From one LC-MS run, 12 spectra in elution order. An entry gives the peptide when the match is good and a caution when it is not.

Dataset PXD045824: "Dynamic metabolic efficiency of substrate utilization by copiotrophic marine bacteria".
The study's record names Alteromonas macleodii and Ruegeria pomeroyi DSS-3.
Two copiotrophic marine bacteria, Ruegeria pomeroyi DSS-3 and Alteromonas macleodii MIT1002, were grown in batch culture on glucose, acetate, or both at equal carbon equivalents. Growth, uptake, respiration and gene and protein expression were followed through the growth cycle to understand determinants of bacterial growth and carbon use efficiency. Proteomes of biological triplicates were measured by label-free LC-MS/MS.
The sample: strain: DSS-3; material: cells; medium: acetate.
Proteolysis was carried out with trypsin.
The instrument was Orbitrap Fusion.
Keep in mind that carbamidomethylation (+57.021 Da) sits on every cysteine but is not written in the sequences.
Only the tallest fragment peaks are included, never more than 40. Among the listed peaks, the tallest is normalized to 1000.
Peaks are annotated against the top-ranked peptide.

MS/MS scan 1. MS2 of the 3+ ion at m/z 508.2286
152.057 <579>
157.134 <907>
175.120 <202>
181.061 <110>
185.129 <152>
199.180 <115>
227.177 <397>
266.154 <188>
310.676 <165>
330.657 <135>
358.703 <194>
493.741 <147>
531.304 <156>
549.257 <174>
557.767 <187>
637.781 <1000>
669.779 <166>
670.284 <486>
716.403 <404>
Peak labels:
175.120	y1
531.304	y4
266.154	y4²⁺
669.779	y10²⁺
185.129	b2
637.781	y10-CH4SO²⁺
157.134	a2
Proposed sequence: ALCQQEM[+15.9949]DERAR
Assignment confidence: weak

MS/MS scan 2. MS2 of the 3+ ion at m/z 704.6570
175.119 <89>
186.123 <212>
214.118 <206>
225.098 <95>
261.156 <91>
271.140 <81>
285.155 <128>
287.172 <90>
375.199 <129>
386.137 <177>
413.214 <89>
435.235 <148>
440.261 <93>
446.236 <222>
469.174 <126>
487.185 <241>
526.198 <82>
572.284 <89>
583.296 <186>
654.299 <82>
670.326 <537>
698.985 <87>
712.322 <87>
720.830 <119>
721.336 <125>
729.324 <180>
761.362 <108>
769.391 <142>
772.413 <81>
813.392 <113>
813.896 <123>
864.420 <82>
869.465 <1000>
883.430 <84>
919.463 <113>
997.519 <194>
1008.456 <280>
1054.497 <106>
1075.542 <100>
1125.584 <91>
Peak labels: none
Proposed sequence: not identified

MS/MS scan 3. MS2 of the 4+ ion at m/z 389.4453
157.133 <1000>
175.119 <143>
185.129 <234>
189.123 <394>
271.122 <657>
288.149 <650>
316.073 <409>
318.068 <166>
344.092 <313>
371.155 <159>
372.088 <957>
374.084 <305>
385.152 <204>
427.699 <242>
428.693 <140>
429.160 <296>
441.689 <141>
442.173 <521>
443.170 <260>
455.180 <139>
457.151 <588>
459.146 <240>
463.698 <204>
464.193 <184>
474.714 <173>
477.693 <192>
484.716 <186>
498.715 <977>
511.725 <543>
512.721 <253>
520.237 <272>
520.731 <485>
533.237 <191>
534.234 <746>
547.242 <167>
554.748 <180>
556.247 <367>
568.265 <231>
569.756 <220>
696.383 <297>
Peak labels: none
Proposed sequence: no peptide assigned

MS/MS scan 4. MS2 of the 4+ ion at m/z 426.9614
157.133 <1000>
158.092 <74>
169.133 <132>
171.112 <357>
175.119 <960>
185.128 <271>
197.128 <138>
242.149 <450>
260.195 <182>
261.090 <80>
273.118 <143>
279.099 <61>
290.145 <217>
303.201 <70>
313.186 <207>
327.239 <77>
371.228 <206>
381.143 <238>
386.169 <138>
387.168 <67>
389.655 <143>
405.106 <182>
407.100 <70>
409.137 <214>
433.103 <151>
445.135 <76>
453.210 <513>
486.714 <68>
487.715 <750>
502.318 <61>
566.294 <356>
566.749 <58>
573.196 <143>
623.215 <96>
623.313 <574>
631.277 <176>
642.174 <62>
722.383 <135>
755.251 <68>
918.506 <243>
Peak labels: none
Proposed sequence: unidentified

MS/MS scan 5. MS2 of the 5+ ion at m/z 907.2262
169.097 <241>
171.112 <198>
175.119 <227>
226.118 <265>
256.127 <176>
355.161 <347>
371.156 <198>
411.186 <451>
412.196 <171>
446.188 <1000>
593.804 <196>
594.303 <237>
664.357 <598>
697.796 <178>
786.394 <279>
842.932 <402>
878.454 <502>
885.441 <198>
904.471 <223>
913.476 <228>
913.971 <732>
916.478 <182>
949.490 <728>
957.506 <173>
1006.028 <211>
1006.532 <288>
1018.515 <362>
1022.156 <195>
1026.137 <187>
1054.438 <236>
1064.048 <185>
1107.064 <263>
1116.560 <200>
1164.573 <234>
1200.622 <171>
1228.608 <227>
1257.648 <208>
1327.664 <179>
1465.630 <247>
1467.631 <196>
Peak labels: none
Proposed sequence: none found

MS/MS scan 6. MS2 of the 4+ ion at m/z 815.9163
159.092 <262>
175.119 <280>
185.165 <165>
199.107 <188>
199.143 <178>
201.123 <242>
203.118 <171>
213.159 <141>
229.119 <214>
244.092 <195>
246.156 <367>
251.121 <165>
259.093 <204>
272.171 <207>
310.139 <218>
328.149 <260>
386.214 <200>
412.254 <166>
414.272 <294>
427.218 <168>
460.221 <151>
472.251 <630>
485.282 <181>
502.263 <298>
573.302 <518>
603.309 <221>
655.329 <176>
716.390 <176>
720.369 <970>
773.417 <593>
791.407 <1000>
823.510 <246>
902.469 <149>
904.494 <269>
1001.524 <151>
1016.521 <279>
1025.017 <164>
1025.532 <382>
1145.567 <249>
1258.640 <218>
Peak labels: none
Proposed sequence: no confident match

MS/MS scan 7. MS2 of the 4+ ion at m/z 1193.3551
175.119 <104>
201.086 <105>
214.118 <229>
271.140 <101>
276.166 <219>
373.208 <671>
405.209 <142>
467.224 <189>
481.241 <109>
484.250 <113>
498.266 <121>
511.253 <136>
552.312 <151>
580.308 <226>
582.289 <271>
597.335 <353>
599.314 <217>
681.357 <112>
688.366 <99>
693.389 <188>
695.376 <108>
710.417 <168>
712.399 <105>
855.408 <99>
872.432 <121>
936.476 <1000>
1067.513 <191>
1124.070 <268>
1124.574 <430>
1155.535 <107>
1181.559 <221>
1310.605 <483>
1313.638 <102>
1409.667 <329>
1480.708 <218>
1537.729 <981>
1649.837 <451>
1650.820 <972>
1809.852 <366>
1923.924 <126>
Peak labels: none
Proposed sequence: no peptide assigned

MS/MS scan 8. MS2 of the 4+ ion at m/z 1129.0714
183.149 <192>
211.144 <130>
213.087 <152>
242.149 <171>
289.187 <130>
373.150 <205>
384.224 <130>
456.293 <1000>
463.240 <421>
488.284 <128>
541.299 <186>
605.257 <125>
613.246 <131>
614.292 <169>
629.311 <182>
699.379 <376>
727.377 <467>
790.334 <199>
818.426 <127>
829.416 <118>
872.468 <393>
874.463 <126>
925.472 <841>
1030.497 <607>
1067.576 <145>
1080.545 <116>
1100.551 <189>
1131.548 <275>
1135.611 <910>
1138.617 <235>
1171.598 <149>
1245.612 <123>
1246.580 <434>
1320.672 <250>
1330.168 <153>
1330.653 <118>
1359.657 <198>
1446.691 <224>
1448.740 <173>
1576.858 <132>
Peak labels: none
Proposed sequence: no reliable match

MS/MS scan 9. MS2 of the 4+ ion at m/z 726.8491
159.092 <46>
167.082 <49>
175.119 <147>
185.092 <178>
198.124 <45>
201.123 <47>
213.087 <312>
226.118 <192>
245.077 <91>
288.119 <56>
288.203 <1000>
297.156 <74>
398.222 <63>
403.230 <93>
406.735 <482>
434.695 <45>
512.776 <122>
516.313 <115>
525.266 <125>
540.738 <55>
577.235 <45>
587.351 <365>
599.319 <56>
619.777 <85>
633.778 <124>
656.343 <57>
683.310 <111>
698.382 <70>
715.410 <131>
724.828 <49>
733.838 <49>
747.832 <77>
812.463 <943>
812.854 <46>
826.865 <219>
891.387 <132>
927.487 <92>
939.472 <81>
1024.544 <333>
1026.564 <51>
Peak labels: none
Proposed sequence: not identified

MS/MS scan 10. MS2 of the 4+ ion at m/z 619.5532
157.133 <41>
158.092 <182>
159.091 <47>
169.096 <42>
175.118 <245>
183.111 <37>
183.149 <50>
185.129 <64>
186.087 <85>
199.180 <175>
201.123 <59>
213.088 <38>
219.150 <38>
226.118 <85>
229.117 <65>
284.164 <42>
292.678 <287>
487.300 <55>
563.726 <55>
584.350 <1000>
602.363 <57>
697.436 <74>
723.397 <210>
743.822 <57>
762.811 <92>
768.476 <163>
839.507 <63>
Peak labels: none
Proposed sequence: unknown

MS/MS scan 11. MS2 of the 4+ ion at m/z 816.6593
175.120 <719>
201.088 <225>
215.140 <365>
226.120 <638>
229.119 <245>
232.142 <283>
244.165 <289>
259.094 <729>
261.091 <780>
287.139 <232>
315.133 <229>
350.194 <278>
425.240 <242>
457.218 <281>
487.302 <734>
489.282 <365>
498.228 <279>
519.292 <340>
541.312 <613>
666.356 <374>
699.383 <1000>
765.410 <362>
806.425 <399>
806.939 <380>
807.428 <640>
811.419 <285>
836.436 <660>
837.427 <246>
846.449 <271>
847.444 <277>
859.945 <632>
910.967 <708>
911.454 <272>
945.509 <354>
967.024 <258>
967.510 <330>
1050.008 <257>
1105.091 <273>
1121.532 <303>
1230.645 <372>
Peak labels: none
Proposed sequence: no confident match

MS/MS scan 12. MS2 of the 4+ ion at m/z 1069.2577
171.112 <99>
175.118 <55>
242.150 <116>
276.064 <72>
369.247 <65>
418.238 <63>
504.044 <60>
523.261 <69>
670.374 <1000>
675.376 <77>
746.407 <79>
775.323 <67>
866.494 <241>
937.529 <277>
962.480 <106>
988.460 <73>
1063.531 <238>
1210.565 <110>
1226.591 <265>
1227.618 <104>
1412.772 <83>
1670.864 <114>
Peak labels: none
Proposed sequence: unidentified
Some peaks fit a peptide that may have been co-isolated: VAALLSGDVDFIAPVPPTDLK, charge 2, m/z 1069.59; its peaks: b2 171.112, b3 242.150, y6 670.374, y8 866.494, y9 937.529, y16 1670.864